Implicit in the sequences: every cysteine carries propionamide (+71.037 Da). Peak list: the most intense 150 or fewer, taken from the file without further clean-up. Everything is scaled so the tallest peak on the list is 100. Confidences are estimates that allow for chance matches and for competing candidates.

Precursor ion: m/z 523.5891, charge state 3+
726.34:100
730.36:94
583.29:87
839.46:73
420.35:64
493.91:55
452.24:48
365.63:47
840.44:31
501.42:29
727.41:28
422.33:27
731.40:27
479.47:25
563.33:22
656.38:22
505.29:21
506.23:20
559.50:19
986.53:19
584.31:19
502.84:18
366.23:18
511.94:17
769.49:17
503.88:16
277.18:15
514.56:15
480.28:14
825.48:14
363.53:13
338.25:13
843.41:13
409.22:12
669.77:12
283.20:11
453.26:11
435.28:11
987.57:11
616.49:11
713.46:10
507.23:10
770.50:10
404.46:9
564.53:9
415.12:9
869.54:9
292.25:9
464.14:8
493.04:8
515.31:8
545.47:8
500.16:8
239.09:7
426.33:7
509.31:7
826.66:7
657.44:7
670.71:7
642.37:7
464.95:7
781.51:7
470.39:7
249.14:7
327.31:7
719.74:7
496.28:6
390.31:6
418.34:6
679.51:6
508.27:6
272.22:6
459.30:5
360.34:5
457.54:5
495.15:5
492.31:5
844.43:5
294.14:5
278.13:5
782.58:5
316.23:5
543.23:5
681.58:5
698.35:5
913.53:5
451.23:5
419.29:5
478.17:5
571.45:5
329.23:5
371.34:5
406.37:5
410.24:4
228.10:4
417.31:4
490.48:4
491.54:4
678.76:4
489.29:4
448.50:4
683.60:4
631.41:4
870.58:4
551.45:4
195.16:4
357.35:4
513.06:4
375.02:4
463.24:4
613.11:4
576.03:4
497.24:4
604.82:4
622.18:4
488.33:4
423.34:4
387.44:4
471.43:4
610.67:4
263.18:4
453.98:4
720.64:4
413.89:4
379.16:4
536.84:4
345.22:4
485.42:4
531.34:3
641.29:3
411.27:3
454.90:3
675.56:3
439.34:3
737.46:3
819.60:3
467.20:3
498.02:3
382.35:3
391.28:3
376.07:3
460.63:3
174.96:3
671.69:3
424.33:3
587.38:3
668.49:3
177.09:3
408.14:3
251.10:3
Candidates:
- KGDYVYLFMNYR	confident
Formula: C74H105N17O19S | Monoisotopic mass: 1567.7493 Da | Mass error: -2.5 ppm | Measured neutral mass: 1567.745 Da
Annotation: b6 726.34, y5 730.36, y4 583.29, b7 839.46, b7++ 420.35, b8++ 493.91, y3 452.24, y5++ 365.63, b7 M+1 840.44, b6 M+1 727.41, y6++ 422.33, y5 M+1 731.40, b5 563.33, b9++ 559.50, b8 986.53, y4 M+1 584.31, y2 338.25, y6 843.41, b3-H2O 283.20, y3 M+1 453.26, b8 M+1 987.57, b10++ 616.49, b5 M+1 564.53, y4++ 292.25, b4 464.14, y6 M+1 844.43

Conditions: Experimental condition: run type: fraction series; organism: Methanosaeta and Candidatus Velamenicoccus archaeovorus (enrichment culture); material: cells; medium: methanogenic medium with limonene as carbon source; extract: 10 000 S pellet (10kS cells); fraction: gel slice 02. Enzyme: trypsin. Acquisition details: instrument LTQ Orbitrap Velos, fragmentation CID. MS2 resolution: low (0.5 m/z tolerance).